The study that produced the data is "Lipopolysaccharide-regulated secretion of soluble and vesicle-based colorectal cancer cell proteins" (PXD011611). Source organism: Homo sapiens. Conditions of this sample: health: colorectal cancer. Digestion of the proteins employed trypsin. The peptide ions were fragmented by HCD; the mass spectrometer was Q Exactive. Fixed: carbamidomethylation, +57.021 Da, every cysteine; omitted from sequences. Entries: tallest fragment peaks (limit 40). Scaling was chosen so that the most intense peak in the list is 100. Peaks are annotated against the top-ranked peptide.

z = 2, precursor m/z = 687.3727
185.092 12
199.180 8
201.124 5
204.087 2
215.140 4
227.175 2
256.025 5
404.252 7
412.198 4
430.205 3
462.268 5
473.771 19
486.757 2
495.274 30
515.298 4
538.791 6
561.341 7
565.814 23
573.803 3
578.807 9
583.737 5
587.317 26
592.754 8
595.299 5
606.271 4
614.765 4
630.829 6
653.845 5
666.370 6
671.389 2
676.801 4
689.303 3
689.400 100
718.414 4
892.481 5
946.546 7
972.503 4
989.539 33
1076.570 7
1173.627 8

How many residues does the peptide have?
13 residues in total.

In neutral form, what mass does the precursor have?
A neutral mass of 1372.731 Da follows from (m/z − 1.00728) × 2.

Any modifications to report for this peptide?
Yes, record citrullination on R8.

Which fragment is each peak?
462.27: y4 | 561.34: y5 | 718.41: y6 | 892.48: y8 | 989.54: y9 | 495.27: y9^2+ | 1076.57: y10 | 538.79: y10^2+ | 1173.63: y11 | 587.32: y11^2+ | 630.83: y12^2+ | 201.12: b2 | 972.50: y9-NH3 | 486.76: y9-NH3^2+ | 578.81: y11-NH3^2+

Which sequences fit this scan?
#1 LSPSPSSR(+0.98)VTVSR (confidence 0.90)